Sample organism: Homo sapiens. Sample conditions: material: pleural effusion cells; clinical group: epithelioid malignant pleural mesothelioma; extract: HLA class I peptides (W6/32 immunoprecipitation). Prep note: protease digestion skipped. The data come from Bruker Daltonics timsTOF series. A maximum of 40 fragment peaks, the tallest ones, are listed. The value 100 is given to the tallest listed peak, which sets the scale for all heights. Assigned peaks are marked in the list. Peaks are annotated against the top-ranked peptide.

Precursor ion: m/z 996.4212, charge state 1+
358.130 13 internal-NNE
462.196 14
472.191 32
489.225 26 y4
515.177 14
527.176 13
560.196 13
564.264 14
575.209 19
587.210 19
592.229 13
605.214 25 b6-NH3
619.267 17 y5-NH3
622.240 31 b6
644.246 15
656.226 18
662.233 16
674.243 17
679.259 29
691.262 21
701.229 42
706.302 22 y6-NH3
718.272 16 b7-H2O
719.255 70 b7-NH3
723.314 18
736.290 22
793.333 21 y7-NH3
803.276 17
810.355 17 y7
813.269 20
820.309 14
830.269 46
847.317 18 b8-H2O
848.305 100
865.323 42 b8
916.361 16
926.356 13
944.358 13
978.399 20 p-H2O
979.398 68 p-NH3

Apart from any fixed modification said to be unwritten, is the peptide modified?
No modification to report.

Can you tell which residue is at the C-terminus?
Leucine or isoleucine [L/I].

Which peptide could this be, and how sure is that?
GESSFNNEL (confidence 0.99)

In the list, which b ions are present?
b6 and b8.

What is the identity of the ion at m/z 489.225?
The annotation at m/z 489.225 is y4, which stands for the last 4 residues (NNEL), charge 1+.

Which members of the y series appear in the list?
y4 and y7.

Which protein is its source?
Heat shock protein beta-8 (HSPB8, Q9UJY1), residues 178 to 186.